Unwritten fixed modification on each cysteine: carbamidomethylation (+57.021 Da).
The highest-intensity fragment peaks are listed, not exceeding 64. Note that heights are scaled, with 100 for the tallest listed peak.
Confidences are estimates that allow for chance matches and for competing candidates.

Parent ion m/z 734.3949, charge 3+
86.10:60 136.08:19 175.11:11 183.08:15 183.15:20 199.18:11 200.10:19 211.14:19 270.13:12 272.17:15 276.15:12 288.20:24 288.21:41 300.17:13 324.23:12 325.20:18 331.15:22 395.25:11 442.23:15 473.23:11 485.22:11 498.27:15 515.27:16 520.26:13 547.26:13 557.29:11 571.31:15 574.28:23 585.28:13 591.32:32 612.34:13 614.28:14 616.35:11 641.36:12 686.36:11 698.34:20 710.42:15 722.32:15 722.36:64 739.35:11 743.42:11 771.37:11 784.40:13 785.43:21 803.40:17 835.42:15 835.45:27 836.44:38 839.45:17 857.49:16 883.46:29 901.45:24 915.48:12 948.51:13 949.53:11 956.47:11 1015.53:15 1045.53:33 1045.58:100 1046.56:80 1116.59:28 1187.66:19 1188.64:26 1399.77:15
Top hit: AQMALWTVLAAPLLMSTDLR (99%)
Elemental formula: C99H165N25O27S2
Mass error: -5.4 ppm
Intensity explained: 36%
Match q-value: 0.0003
From protein: Alpha-N-acetylgalactosaminidase (NAGA, P17050)
Position in protein: 268-287
Observed mass: 2200.163 Da
Stretches of unproven order: A1-Q2, A4-L5, W6-T7, S16-D18, L19-R20
Fragment matches:
  183.08 b2-NH3
  200.10 b2
  288.20 y2
  331.15 b3
  515.27 b5
  574.28 y5-NH3
  591.32 y5
  722.36 y6
  784.40 b7-H2O
  835.45 y7
  883.46 b8-H2O
  901.45 b8
  948.51 y8
  1045.58 y9
  1116.59 y10
  1187.66 y11
  1399.77 y13

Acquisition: The sample material stems from Homo sapiens. Experimental condition: material: induced pluripotent stem cells; strain: 32R1-P32. Protein cleavage by trypsin. For these measurements the instrument was TripleTOF 5600.